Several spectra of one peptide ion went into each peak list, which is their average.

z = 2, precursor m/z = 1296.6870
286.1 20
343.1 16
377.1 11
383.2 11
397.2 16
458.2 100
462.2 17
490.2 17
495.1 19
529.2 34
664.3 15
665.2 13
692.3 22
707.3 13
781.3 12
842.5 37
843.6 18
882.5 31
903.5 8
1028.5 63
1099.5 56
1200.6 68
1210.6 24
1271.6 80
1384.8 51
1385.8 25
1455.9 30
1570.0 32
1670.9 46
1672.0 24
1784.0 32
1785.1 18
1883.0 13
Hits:
- GYFGN(deam)GIVLTNALATAGELLSAPVSR - 98%
Monoisotopic mass: 2591.3595 Da; Share of listed intensity explained: 80%; Bond coverage: 13 of 25; Residues whose order the peaks leave open: G1-I7, G17-E18, L19-S21, P23-R26
Peaks accounted for:
343.1: y3-H2O
397.2: a4
458.2: y4
529.2: y5
692.3: b7-H2O
781.3: a8
842.5: y8
843.6: y8+i
1028.5: y10
1099.5: y11
1200.6: y12
1271.6: y13
1384.8: y14
1385.8: y14+i
1455.9: y15
1570.0: y16
1670.9: y17
1672.0: y17+i
1784.0: y18
1785.1: y18+i
1883.0: y19

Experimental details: The sample under study is from Zea mays. The peptide ions were fragmented by HCD. Fragment masses are of low resolution, good to about 0.5 m/z.